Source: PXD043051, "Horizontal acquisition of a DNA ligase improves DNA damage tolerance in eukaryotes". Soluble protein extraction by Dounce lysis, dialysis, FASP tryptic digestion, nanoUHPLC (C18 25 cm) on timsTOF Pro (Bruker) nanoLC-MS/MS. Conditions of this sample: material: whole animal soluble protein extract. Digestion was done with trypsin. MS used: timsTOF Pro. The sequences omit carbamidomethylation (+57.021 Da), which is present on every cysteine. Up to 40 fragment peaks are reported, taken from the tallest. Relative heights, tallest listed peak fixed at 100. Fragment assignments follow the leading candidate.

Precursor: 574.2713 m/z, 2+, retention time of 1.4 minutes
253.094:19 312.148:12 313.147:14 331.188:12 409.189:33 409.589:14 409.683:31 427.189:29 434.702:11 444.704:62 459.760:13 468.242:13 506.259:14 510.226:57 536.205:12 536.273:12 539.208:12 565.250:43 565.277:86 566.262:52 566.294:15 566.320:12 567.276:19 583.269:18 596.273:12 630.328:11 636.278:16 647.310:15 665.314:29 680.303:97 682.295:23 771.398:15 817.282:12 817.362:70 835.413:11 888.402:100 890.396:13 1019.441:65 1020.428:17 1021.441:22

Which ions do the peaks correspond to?
565.277 (y5) | 680.303 (y6) | 817.362 (y7) | 409.189 (y7^2+) | 888.402 (y8) | 444.704 (y8^2+) | 1019.441 (y9) | 510.226 (y9^2+) | 468.242 (b4) | 583.269 (b5) | 565.250 (b5-18) | 253.094 (internal-HD)

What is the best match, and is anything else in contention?
KMAHDTGMTR
Est. probability: 99%

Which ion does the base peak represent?
The signal at m/z 888.402 is annotated y8: the last 8 residues (AHDTGMTR), charge 1+.

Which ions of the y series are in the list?
y5, y6, y7, y8 and y9.

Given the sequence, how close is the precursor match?
m/z calculated: 574.2710. Resulting error: +0.6 ppm.